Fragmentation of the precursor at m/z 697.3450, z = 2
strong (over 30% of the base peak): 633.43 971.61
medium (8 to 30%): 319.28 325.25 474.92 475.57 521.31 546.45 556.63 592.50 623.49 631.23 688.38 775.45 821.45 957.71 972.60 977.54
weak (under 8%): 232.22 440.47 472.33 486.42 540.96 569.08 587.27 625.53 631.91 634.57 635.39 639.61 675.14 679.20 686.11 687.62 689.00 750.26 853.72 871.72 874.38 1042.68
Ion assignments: 232.22 is y2, 319.28 is y3, 546.45 is y6, 633.43 is y7, 775.45 is y9, 971.61 is y11, 486.42 is y11++, 1042.68 is y12, 556.63 is y13-H3PO4++, 631.91 is y14-H2O++, 325.25 is b4-H3PO4, 521.31 is b6-H3PO4, 592.50 is b7-H3PO4, 821.45 is b10-H3PO4, 977.54 is b12-H3PO4, 688.38 is prec-H2O++, 634.57 is y7 M+1, 972.60 is y11 M+1
Rank 1: LAS(ph)APVAASAGVSGR
Certainty: very strong
Modifications: phosphorylation on S3; Elemental formula: C55H97N18O22P; Theoretical neutral mass: 1392.6762 Da; Precursor mass error: -0.6 ppm; Backbone bonds with an ion: 7 of 14; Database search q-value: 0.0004; Measured neutral mass: 1392.675 Da

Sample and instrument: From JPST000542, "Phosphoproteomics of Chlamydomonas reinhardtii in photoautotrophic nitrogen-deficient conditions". Sample conditions: organism: Chlamydomonas reinhardtii; material: cells; genotype: wild type; medium: photoautotrophic, nitrogen-deficient, air with 5% CO2. For digestion, trypsin was used. Instrument of acquisition: LTQ Orbitrap. Fragments were measured at unit resolution, so match them within 0.5 m/z.